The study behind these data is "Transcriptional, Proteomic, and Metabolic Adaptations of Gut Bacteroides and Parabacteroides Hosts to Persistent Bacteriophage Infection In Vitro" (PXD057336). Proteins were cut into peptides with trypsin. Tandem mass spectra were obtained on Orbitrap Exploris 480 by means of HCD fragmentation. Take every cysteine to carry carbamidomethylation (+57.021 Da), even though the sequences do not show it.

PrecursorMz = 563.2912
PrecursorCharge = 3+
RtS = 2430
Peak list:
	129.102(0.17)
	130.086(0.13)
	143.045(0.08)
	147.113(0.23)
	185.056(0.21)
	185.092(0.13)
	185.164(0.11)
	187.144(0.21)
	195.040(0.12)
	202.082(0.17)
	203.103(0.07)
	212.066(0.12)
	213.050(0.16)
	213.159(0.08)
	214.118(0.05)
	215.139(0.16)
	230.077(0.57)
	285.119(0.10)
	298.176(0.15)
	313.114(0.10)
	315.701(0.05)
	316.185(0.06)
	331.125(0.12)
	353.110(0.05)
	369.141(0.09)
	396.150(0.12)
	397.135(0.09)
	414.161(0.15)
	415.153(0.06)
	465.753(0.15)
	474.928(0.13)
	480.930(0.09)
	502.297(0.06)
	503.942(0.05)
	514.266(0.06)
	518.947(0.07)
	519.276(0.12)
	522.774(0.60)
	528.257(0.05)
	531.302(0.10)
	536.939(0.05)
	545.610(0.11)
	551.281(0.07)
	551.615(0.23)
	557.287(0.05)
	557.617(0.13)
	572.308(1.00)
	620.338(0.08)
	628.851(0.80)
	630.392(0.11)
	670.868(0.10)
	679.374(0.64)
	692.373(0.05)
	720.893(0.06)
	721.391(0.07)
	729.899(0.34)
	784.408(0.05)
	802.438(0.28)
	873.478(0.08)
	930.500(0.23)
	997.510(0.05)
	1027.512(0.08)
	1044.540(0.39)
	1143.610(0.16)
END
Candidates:
1. DNTTIVNGAGDKQNIK	0.99
Chemical formula: C69H118N22O27
Monoisotopic mass: 1686.8537 Da
Bonds covered: 11 of 15
Protein's organism: Bacteroides intestinalis
Measured neutral mass: 1686.852 Da
Peak identities: {"129.10": "y1-H2O", "130.09": "y1-NH3", "147.11": "y1", "185.09": "int TT-H2O", "185.16": "int IV-CO", "187.14": "int TI-CO", "202.08": "a2", "203.10": "int TT", "212.07": "b2-H2O", "213.05": "b2-NH3", "213.16": "int IV", "214.12": "int VN", "215.14": "int TI", "230.08": "b2", "298.18": "int TTI-H2O", "313.11": "b3-H2O", "315.70": "y5^2", "316.19": "int TTI", "331.13": "b3", "414.16": "b4-H2O", "465.75": "y9^2", "502.30": "y4", "514.27": "y10-NH3^2", "522.77": "y10^2", "557.29": "precursor-H2O^3", "557.62": "precursor-NH3^3", "572.31": "y11^2", "620.34": "y12-NH3^2", "628.85": "y12^2", "630.39": "y5", "670.87": "y13-NH3^2", "679.37": "y13^2", "720.89": "y14-H2O^2", "721.39": "y14-NH3^2", "729.90": "y14^2", "802.44": "y7", "873.48": "y8", "930.50": "y9", "1027.51": "y10-NH3", "1044.54": "y10", "1143.61": "y11"}